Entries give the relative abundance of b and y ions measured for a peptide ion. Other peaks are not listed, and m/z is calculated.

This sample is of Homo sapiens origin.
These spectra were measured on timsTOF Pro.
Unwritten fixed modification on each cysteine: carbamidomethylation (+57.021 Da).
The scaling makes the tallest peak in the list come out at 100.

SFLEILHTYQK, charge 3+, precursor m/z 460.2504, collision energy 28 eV
    275.171|71.29 y2
    438.235|55.32 y3
    539.282|47.88 y4
    676.341|53.17 y5
    789.425|71.29 y6
    902.509|59.57 y7
    1031.552|100.00 y8
    1144.636|43.63 y9

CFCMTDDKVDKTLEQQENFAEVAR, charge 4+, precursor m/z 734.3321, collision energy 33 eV
    345.224|45.29 y3
    468.137|38.67 b3
    474.267|100.00 y4
    545.304|39.62 y5
    692.373|92.43 y6
    806.416|67.92 y7
    807.852|34.91 b13^2
    935.458|54.74 y8
    936.402|33.01 b15^2
    1063.517|48.12 y9
    1320.618|50.93 y11

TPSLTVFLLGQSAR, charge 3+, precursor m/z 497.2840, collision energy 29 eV
    199.108|0.88 b2
    286.140|17.46 b3
    316.180|8.57 y6^2
    333.188|8.65 y3
    399.224|10.97 b4
    461.247|19.86 y4
    500.271|18.25 b5
    518.268|100.00 y5
    546.314|7.29 y10^2
    599.340|30.66 b6
    631.352|45.24 y6
    646.372|3.52 y12^2
    744.436|12.17 y7
    746.408|13.13 b7
    859.492|6.49 b8
    891.505|12.01 y8
    1091.621|5.36 y10

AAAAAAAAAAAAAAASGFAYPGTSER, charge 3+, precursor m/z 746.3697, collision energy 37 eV
    285.156|28.21 b4
    356.193|57.54 b5
    405.193|7.94 y7^2
    427.230|100.00 b6
    492.241|19.99 y4
    498.267|45.74 b7
    549.263|18.63 y5
    569.304|12.88 b8
    640.341|29.05 b9
    646.315|56.68 y6
    657.310|32.32 y13^2
    711.378|28.49 b10
    782.416|16.44 b11
    809.379|16.98 y7
    853.453|20.81 b12
    880.416|19.99 y8
    924.490|13.43 b13
    1027.484|26.30 y9
    1066.564|15.89 b15
    1084.506|2.74 y10
    1171.538|5.48 y11
    1242.575|7.67 y12

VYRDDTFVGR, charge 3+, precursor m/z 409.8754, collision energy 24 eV
    232.140|56.54 y2
    331.209|68.85 y3
    419.240|21.72 b3
    478.277|29.91 y4
    483.244|35.64 y8^2
    534.267|26.22 b4
    564.775|100.00 y9^2
    579.325|38.11 y5
    649.294|40.16 b5
    694.352|59.42 y6
    750.342|32.79 b6
    809.379|29.91 y7
    897.410|34.42 b7

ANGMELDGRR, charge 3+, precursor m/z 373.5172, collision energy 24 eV
    308.680|73.05 y5^2
    388.242|66.65 y3
    438.721|100.00 y7^2
    467.232|95.02 y8^2
    503.268|63.82 y4
    524.254|74.46 y9^2
    616.353|17.02 y5

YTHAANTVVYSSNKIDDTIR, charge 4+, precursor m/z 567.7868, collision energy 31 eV
    288.203|17.76 y2
    366.698|36.45 y6^2
    380.175|20.87 b7^2
    389.251|24.61 y3
    402.177|16.82 b3
    430.745|27.42 y7^2
    473.214|56.40 b4
    479.243|22.42 b9^2
    487.767|20.25 y8^2
    504.278|79.15 y4
    531.283|36.77 y9^2
    544.251|25.54 b5
    574.799|100.00 y10^2
    619.305|65.72 y5
    656.331|64.16 y11^2
    658.294|54.83 b6
    705.865|76.61 y12^2
    732.389|73.54 y6
    759.342|35.52 b7
    805.923|11.21 y14^2
    858.410|35.82 b8
    860.484|29.91 y7
    957.479|22.74 b9
    974.527|18.38 y8
    1061.559|24.61 y9
    1148.591|13.09 y10
    1311.654|10.90 y11

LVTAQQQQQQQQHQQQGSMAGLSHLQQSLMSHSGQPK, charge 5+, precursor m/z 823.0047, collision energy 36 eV
    314.207|39.58 b3
    429.246|40.97 y4
    516.278|40.28 y5
    536.266|100.00 y10^2
    641.362|55.57 b6
    653.337|44.43 y6
    664.325|47.22 y12^2
    720.867|61.82 y13^2
    740.369|49.32 y7
    769.420|31.25 b7
    773.890|54.15 b13^2
    789.396|48.61 y14^2
    871.409|23.61 y8
    917.965|84.03 y17^2
    1071.525|24.30 y10